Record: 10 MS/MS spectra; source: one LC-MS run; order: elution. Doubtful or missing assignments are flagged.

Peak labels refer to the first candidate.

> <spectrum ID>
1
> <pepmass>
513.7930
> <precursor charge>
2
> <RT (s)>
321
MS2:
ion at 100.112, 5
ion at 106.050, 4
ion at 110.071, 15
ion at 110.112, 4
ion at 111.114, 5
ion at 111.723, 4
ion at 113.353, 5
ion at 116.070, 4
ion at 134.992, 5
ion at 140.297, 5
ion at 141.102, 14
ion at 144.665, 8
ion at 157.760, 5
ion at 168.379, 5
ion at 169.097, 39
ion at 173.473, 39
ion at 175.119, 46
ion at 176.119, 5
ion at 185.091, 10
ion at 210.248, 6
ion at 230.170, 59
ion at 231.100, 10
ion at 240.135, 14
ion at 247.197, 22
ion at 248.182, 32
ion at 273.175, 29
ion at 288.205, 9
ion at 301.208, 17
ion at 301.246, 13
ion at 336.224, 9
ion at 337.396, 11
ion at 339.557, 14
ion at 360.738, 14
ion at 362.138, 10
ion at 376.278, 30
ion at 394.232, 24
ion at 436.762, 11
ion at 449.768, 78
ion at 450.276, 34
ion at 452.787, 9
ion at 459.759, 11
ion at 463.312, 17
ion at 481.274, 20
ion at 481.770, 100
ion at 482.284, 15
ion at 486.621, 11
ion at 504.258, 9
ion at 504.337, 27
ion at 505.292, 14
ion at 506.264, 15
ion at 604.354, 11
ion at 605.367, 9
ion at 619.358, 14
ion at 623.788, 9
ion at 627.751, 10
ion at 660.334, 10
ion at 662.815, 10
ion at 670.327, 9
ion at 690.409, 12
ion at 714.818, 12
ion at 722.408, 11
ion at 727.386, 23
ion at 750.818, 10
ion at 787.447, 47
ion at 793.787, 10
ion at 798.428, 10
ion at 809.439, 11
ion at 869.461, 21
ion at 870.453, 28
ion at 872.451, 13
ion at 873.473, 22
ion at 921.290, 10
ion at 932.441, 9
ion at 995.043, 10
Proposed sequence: unknown

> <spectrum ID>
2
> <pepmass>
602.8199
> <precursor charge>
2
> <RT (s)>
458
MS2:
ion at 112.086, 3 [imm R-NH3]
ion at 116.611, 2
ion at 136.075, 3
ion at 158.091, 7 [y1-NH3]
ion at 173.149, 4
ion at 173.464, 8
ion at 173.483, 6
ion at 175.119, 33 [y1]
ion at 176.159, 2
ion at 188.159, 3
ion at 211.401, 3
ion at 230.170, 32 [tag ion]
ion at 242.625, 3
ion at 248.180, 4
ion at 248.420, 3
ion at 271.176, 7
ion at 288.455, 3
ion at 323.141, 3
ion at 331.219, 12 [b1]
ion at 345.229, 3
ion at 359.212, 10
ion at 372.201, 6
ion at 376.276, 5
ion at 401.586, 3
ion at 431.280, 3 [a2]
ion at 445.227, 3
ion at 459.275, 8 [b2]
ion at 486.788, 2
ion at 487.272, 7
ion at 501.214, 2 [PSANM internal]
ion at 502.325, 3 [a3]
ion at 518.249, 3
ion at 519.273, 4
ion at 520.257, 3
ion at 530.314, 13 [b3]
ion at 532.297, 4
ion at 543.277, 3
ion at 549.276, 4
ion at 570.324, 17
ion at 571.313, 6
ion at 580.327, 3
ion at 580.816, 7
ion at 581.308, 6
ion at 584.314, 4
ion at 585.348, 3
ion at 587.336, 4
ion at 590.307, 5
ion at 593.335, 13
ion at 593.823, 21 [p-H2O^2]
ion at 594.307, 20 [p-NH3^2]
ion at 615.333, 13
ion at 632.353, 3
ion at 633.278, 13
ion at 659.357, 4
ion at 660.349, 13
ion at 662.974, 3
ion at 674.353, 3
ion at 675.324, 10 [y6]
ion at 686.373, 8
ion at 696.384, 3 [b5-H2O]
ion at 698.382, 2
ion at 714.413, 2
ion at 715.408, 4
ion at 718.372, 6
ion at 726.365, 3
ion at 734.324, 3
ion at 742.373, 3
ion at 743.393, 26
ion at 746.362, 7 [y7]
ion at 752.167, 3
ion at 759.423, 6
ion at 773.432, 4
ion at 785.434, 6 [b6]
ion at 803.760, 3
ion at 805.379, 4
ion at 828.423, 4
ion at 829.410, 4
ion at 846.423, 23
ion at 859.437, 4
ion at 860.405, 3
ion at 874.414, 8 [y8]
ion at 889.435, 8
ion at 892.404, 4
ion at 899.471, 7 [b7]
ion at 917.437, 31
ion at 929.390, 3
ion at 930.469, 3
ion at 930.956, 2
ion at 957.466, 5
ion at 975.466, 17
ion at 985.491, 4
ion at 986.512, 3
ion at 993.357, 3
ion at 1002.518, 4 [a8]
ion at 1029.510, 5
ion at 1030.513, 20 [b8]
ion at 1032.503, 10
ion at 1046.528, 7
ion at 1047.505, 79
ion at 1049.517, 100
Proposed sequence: (tmt)-TQAPSANMR, probability 65%

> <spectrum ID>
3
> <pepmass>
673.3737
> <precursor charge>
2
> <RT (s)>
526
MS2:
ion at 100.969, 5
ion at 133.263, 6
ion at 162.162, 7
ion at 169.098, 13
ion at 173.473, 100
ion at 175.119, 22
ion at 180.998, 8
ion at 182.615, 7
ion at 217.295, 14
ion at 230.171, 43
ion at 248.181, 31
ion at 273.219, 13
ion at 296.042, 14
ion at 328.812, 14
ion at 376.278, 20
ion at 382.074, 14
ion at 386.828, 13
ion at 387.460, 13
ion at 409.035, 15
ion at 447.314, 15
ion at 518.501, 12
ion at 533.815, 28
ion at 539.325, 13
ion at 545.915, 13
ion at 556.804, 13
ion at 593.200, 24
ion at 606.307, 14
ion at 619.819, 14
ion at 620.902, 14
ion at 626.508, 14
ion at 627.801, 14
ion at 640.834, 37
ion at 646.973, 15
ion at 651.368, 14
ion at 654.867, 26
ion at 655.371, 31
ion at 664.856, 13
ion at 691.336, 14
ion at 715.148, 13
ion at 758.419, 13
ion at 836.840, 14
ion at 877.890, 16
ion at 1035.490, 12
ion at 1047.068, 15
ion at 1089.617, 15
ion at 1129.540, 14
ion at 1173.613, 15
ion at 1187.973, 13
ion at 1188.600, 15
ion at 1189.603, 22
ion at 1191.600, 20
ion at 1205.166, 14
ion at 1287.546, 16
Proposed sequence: unknown

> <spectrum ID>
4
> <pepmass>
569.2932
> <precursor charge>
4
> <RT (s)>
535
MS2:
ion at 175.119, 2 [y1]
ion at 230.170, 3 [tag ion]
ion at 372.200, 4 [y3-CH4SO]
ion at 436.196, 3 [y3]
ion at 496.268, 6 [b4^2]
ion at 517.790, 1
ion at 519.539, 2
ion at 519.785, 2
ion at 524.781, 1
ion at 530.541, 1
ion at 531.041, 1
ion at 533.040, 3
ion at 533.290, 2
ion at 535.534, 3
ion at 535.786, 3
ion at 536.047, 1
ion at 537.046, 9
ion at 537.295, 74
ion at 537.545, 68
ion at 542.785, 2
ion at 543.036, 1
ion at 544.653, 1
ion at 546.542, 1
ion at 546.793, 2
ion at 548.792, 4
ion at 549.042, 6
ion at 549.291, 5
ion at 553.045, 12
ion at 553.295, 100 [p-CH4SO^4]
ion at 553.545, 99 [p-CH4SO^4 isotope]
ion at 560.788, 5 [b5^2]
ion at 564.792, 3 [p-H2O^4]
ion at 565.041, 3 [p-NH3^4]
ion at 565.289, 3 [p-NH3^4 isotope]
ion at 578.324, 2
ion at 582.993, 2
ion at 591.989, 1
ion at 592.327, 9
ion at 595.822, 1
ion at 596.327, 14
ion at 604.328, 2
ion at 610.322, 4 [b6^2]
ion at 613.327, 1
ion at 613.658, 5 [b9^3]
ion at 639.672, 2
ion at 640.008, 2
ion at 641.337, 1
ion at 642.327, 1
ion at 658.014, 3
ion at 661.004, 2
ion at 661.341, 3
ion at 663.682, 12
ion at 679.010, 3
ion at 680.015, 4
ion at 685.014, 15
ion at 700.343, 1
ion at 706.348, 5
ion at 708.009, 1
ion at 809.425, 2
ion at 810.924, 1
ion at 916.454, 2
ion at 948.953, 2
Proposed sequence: (tmt)-EC(cam)K(tmt)DEVM(ox)K(tmt)DM(ox)NR, probability 30%

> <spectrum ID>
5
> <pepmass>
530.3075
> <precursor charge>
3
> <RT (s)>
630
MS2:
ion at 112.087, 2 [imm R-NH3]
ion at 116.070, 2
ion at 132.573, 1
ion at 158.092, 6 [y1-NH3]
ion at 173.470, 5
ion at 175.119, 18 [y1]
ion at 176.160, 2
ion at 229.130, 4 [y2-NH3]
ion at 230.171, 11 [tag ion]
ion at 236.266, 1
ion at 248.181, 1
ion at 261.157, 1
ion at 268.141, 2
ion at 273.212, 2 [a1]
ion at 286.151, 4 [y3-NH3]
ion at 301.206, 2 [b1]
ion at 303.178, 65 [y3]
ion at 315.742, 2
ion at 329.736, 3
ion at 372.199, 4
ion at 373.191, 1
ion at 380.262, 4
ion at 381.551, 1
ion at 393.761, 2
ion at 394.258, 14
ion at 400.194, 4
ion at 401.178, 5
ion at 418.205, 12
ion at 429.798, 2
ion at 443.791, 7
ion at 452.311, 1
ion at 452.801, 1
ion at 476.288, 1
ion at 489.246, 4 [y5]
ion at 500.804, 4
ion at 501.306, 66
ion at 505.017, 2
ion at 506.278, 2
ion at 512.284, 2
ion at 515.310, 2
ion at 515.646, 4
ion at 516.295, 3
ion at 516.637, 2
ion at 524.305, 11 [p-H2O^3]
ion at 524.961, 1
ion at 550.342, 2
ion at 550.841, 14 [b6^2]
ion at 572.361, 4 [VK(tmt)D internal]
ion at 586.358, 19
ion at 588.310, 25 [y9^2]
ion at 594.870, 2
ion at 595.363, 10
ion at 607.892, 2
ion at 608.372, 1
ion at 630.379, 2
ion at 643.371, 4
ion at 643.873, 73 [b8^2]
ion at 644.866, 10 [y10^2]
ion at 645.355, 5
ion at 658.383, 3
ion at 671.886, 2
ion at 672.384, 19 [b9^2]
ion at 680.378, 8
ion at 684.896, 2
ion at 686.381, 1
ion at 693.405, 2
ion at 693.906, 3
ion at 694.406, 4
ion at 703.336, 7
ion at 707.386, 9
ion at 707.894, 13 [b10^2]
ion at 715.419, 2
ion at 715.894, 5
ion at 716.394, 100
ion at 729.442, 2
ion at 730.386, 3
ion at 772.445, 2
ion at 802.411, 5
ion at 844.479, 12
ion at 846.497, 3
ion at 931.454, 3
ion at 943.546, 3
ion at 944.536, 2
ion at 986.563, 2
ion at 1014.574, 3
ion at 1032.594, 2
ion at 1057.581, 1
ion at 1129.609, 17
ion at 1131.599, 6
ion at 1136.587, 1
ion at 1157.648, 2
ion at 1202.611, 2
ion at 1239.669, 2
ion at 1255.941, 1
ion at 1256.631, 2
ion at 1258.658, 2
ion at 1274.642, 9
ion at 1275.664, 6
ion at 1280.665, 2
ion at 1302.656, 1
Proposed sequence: (tmt)-ALVK(tmt)DDGEGAR, probability 50%

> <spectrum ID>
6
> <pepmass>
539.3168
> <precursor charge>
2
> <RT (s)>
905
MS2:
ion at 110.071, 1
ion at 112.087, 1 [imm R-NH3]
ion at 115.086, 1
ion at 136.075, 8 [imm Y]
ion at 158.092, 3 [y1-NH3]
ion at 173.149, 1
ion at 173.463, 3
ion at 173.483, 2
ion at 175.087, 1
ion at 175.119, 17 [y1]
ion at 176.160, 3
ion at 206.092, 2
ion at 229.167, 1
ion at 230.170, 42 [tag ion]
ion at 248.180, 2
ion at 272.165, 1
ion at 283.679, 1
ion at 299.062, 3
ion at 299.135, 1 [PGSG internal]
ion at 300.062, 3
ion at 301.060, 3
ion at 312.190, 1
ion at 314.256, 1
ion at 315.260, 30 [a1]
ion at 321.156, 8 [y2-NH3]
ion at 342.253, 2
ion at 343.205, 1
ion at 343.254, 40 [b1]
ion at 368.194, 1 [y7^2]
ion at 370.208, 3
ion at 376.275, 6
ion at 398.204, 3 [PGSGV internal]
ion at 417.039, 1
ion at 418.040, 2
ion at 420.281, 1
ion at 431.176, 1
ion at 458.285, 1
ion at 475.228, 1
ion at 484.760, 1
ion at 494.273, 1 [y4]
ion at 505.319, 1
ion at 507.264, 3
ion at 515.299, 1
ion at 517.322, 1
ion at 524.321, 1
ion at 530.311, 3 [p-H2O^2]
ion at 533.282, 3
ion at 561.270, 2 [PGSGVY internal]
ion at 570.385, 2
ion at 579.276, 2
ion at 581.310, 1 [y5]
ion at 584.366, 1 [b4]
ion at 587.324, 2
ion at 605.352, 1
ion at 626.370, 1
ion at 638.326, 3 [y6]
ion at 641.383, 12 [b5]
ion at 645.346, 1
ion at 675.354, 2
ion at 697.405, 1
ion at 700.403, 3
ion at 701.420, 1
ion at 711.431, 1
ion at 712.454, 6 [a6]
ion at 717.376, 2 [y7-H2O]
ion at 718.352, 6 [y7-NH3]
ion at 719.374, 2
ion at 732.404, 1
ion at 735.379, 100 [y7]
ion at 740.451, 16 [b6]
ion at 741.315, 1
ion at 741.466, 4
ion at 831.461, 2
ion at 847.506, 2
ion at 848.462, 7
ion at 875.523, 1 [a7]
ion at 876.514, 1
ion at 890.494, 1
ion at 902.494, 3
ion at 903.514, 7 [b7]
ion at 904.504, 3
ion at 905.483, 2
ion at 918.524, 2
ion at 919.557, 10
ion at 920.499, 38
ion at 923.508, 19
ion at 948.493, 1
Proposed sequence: (tmt)-IPGSGVYR, probability 95%
Precursor mass error: +0.8 ppm | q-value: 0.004 | Taxon: Chlamydomonas reinhardtii

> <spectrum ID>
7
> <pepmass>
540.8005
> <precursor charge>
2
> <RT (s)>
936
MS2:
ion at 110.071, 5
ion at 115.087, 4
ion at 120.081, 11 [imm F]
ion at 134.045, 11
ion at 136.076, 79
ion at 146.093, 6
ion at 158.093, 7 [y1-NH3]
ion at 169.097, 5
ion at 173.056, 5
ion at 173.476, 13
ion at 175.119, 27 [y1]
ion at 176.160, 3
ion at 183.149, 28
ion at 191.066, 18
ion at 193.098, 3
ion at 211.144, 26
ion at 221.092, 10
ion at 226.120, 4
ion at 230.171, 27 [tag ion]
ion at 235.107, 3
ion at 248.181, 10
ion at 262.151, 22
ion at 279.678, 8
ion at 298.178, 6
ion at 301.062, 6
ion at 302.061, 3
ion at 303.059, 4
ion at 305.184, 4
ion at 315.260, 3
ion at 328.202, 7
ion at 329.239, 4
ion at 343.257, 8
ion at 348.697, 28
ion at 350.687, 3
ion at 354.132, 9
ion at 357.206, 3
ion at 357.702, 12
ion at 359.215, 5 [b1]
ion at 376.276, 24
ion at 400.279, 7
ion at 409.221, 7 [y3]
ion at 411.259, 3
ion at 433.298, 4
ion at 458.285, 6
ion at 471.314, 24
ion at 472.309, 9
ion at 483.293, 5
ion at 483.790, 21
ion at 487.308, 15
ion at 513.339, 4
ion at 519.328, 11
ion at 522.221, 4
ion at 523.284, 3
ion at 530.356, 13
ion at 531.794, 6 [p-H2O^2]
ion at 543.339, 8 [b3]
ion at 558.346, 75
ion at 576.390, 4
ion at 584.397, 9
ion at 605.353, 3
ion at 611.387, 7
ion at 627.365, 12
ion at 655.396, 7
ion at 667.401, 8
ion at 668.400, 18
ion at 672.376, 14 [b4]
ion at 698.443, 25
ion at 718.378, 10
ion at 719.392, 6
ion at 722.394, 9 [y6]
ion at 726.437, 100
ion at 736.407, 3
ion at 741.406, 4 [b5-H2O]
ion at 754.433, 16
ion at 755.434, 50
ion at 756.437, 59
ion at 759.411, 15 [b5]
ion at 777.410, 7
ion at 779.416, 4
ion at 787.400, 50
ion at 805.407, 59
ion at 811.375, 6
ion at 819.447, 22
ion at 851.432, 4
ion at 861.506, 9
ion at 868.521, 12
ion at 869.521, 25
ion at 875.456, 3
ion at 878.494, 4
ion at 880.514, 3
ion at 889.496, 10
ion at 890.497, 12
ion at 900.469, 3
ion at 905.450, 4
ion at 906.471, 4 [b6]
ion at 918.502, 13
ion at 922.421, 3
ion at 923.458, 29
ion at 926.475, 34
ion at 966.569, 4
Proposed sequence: (tmt)-EIAESFR, probability 45%

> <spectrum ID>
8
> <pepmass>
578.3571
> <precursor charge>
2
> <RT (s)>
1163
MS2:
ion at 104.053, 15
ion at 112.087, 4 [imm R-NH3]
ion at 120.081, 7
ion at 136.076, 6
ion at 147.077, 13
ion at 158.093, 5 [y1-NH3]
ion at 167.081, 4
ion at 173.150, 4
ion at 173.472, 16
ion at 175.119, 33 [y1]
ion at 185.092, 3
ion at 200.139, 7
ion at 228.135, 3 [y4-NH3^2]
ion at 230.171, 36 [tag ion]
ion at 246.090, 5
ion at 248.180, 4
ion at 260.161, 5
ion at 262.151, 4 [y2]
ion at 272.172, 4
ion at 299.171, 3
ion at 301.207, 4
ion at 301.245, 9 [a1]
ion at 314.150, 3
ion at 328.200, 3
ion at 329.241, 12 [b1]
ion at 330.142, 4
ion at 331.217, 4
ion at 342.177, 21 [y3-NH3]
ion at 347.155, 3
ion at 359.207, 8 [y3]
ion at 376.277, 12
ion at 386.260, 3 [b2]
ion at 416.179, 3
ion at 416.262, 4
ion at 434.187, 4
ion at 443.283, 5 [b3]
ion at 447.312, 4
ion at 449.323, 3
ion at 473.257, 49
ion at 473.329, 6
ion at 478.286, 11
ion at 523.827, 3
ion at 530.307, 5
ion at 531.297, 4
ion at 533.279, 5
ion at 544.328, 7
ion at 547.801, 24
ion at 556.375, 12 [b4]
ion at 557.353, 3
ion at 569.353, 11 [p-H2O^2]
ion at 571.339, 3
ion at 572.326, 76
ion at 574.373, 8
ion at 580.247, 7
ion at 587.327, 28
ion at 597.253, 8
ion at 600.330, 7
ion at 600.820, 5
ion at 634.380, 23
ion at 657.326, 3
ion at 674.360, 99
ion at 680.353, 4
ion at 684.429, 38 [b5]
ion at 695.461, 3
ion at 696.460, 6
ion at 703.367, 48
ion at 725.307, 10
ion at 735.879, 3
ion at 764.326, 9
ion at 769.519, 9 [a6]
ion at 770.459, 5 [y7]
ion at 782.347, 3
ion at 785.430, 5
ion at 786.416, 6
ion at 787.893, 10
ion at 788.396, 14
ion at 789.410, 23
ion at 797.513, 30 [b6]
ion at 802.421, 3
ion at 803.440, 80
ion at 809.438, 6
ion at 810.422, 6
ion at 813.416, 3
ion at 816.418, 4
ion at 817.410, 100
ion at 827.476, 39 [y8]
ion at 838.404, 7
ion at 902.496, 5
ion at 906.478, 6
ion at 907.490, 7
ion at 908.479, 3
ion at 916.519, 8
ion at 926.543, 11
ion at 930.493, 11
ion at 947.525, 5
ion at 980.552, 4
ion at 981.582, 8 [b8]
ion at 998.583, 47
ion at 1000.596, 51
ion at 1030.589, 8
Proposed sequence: (tmt)-VGGIQIPSR, probability 95%
Precursor mass error: +1.9 ppm | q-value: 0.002 | Taxon: Chlamydomonas reinhardtii

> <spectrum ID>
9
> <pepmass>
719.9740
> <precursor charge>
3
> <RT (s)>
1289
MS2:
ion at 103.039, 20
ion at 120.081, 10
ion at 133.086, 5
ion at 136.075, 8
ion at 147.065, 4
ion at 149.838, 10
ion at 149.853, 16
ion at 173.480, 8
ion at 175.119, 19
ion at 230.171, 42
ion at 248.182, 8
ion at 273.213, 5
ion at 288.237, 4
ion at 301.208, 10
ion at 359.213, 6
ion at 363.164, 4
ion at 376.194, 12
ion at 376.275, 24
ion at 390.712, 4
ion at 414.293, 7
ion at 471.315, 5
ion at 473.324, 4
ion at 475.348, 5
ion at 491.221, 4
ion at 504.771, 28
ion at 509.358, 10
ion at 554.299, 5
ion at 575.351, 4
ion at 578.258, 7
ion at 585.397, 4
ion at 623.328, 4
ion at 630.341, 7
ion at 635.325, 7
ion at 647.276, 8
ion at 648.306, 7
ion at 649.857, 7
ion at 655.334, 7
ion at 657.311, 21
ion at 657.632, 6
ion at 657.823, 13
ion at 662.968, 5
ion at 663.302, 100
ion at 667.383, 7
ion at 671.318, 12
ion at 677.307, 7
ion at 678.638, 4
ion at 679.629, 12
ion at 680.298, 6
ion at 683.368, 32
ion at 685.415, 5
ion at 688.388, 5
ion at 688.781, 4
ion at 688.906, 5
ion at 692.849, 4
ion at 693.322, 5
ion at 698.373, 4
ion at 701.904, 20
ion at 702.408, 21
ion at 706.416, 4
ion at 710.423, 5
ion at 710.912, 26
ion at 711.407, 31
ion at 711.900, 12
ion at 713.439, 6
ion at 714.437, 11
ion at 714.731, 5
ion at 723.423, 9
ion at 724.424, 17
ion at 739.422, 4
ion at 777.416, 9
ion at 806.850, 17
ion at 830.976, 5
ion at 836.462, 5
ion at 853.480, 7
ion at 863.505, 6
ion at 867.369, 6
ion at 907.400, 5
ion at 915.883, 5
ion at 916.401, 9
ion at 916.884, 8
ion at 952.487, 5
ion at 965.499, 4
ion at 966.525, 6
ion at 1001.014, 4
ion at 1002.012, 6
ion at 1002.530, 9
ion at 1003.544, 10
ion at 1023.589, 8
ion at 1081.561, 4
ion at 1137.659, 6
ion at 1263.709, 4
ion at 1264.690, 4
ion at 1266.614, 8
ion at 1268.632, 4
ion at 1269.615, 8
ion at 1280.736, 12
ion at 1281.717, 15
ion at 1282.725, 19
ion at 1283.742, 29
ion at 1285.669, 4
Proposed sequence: unidentified

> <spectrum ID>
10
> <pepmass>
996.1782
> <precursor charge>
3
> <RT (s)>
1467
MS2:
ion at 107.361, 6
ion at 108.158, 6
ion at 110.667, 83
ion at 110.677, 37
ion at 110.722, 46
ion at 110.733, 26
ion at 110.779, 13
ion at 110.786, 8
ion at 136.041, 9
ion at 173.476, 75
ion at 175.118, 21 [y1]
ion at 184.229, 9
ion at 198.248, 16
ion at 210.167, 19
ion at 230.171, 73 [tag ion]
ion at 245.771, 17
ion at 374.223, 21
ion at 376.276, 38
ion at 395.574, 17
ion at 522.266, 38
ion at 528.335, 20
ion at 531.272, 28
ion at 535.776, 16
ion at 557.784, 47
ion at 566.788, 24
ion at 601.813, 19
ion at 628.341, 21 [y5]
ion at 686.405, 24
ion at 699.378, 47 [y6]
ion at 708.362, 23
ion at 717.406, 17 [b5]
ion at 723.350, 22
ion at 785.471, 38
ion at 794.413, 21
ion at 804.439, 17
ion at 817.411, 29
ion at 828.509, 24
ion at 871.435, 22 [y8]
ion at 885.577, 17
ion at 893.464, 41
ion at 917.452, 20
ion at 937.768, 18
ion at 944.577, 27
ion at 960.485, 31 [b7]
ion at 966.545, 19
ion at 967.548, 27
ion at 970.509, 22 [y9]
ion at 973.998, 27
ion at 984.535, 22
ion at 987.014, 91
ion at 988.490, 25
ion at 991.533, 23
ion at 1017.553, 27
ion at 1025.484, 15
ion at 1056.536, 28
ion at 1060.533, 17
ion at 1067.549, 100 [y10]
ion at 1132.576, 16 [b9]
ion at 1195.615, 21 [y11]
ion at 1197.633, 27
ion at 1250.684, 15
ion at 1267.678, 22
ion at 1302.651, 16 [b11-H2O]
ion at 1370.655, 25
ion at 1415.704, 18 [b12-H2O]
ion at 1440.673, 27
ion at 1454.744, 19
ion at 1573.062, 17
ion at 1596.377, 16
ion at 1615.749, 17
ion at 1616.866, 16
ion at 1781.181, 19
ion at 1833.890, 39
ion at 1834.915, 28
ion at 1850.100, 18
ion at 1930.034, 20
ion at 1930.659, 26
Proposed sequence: (tmt)-SLGETDQTASTIIASSQPVGDAPVEQR, probability 90%
Precursor mass error: +1.1 ppm | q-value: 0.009 | Taxon: Chlamydomonas reinhardtii

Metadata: The origin of the sample is Chlamydomonas reinhardtii. The study examines extracellular vesicles released by the green microalga Chlamydomonas reinhardtii at different growth stages and under nitrogen depletion. EV proteomes were compared across logarithmic growth, nitrogen depletion and plateau (stationary) stage cultures, each in triplicate. Recorded for this sample: material: extracellular vesicles from culture medium. The sample was digested using trypsin. MS/MS on Orbitrap Fusion, fragmentation by HCD.